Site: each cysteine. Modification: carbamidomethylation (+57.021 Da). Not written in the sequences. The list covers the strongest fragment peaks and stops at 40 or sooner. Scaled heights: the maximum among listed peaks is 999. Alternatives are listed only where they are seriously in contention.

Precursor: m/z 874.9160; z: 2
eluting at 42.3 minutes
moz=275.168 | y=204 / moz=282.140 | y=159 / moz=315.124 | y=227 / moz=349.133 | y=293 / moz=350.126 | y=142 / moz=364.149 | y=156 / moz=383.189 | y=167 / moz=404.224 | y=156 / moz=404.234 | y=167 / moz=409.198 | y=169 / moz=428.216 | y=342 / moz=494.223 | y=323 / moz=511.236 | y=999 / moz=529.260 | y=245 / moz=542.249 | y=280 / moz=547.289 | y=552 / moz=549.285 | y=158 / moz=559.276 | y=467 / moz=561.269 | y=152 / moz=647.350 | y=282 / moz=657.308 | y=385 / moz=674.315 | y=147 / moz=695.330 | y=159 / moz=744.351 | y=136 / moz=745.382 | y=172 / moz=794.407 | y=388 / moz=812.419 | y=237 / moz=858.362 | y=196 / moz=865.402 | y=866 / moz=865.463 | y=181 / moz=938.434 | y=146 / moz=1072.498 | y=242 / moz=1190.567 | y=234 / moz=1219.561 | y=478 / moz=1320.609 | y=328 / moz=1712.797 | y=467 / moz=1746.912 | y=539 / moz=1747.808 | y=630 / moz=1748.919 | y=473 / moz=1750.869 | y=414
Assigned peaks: {"y3": 349.133, "y5": 559.276, "b9": 812.419, "b12": 1190.567, "y5-NH3": 542.249, "b8-H2O": 695.330, "b9-H2O": 794.407}
Candidate: EGEGIVAGVTYNPITND
Confidence in the match: tentative
Could also be: none
Neutral mass: 1747.817 Da

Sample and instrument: Biological source: Caulobacter vibrioides NA1000. Experimental condition: strain: NA1000; medium: PYE. Proteolysis was carried out with trypsin. For these measurements the instrument was timsTOF Pro.